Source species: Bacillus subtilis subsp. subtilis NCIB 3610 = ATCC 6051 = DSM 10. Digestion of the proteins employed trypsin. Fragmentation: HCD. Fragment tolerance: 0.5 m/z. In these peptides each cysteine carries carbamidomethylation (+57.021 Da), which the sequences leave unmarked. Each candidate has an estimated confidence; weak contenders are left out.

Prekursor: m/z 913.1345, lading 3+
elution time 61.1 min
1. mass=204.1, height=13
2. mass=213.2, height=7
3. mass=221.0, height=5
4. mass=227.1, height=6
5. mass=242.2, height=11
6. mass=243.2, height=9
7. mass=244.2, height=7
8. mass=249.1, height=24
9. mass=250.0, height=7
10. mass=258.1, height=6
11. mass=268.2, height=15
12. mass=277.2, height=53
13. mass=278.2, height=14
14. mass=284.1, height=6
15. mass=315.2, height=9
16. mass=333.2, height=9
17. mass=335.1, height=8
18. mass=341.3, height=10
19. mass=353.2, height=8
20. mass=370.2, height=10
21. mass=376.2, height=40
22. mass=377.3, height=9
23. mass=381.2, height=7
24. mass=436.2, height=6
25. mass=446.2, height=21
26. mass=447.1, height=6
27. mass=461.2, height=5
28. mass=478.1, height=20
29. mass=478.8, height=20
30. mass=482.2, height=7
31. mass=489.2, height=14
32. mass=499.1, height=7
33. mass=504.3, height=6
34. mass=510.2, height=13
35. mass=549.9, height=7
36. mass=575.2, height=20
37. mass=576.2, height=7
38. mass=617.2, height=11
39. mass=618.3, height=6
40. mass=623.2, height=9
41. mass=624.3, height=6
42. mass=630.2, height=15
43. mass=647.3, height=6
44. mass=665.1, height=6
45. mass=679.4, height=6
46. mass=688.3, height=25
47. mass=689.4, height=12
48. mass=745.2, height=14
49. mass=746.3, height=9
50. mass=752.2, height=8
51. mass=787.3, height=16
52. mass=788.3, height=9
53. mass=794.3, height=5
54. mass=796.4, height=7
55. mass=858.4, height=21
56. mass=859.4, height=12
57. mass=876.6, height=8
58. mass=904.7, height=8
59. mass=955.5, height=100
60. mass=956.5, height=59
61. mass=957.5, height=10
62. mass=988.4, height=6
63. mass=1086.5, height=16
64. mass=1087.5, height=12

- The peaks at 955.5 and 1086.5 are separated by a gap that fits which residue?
  Difference 131.0, in line with methionine (M) (residue mass 131.0).

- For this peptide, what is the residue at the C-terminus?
  K, lysine.

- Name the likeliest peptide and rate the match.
  IYVLQQLEDGGTGYNMPAVLELEGK
Posterior probability: 0.99

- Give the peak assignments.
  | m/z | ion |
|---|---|
| 204.1 | y(2) +GK |
| 446.2 | y(4) +LE |
| 575.2 | y(5) +E |
| 688.3 | y(6) +L |
| 787.3 | y(7) +V |
| 955.5 | y(9) +PA |
| 478.1 | y(9)^2 |
| 1086.5 | y(10) +M |
| 277.2 | b(2) +IY |
| 376.2 | b(3) +V |
| 489.2 | b(4) +L |
| 617.2 | b(5) +Q |
| 745.2 | b(6) +Q |
| 752.2 | y(14)-H2O^2 |
| 249.1 | a(2) |
| 461.2 | a(4) |
| 858.4 | y(8) or b(7) |
| 377.3 | b(3) iso1 |
| 447.1 | y(4) iso1 |
| 576.2 | y(5) iso1 |
| 689.4 | y(6) iso1 |
| 746.3 | b(6) iso1 |
| 788.3 | y(7) iso1 |
| 956.5 | y(9) iso1 |
| 1087.5 | y(10) iso1 |

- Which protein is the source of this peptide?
  Plipastatin synthase subunit A (ppsA, P39845), residues 1061 to 1085; number of other genes with the same peptide: 2.

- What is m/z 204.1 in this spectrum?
  The ion y(2) accounts for m/z 204.1: the last 2 residues (GK), charge 1+.

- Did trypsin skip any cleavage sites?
  None present.

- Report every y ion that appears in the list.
  y2, y4, y5, y6, y7, y9 and y10.